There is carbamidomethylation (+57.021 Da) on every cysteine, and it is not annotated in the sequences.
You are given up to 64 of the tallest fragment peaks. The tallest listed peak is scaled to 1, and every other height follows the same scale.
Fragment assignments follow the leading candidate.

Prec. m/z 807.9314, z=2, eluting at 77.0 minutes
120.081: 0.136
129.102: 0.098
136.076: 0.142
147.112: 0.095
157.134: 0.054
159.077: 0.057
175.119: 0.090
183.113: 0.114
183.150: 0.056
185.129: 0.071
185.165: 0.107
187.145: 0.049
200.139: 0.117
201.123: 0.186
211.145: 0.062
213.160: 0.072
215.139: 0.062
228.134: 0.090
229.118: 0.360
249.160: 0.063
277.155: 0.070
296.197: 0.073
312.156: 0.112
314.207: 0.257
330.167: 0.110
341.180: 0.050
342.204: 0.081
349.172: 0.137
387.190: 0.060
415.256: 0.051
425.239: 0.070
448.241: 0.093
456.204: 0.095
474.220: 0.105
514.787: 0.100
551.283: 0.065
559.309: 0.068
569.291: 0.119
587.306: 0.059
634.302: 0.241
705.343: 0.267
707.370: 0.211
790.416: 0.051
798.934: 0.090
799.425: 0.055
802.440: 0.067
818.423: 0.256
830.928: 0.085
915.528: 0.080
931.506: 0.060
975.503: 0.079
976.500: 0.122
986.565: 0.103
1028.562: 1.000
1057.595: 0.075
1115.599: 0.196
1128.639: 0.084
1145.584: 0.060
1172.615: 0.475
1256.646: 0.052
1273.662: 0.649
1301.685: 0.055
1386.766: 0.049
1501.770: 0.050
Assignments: 147.112 y1; 349.172 y3; 448.241 y4; 634.302 y6; 705.343 y7; 818.423 y8; 931.506 y9; 1028.562 y10; 514.787 y10^2+; 1115.599 y11; 1172.615 y12; 1273.662 y13; 1386.766 y14; 1501.770 y15; 229.118 b2; 342.204 b3; 587.306 b6; 129.102 y1-H2O; 1256.646 y13-NH3; 425.239 b4-H2O; 569.291 b6-H2O; 201.123 a2; 314.207 a3; 559.309 a6; 798.934 precursor-H2O^2+; 799.425 precursor-NH3^2+; 157.134 int. LA-CO; 159.077 int. TG; 183.150 int. PI-CO; 185.129 int. LA; 187.145 int. LT-CO; 211.145 int. PI; 215.139 int. LT; 312.156 int. DLT-H2O; 330.167 int. DLT; 387.190 int. DLTG
Peptide call: LDLTGSPILAGEVSDK (99%)
Intensity explained: 70% | Bond coverage: 13 of 15 | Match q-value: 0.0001 | Measured neutral mass: 1613.848 Da

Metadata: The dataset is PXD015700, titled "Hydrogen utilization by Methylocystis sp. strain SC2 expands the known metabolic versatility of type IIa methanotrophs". The material is from Methylocystis hydrogenophila. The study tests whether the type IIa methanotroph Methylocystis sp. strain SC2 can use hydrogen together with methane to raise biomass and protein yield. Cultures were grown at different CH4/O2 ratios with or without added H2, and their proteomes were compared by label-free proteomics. The peptides result from digestion with trypsin. Measured on Q Exactive.